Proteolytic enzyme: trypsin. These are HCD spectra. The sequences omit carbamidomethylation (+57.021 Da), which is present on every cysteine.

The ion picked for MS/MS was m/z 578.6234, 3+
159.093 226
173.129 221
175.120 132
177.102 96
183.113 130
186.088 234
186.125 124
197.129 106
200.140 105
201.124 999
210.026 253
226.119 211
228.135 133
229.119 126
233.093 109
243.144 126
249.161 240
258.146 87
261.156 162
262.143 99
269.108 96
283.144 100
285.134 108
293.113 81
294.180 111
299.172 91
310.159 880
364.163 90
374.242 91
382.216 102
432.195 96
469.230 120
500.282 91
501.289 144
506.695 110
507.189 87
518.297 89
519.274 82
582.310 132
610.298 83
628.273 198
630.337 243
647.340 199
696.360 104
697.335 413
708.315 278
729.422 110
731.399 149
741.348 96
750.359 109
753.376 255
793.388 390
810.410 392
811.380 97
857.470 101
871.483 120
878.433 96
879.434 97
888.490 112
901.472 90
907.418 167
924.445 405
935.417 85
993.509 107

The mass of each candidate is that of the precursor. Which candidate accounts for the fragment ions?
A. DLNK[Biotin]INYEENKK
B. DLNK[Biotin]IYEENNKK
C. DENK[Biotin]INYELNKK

Final answer: A, DLNK[Biotin]INYEENKK. b and y ions with a match: 9 for A, 7 for B and 0 for C.

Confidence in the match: highly likely, 90%
Identified fragments:
201.124 → a2+
229.119 → b2+
500.282 → y4-H2O+
518.297 → y4+
519.274 → y8++
582.310 → internal-LNK[Biotin]
647.340 → y5+
696.360 → y9++
697.335 → b4+
753.376 → y10++
793.388 → b5-NH3+
810.410 → b5+
907.418 → b6-NH3+
924.445 → b6+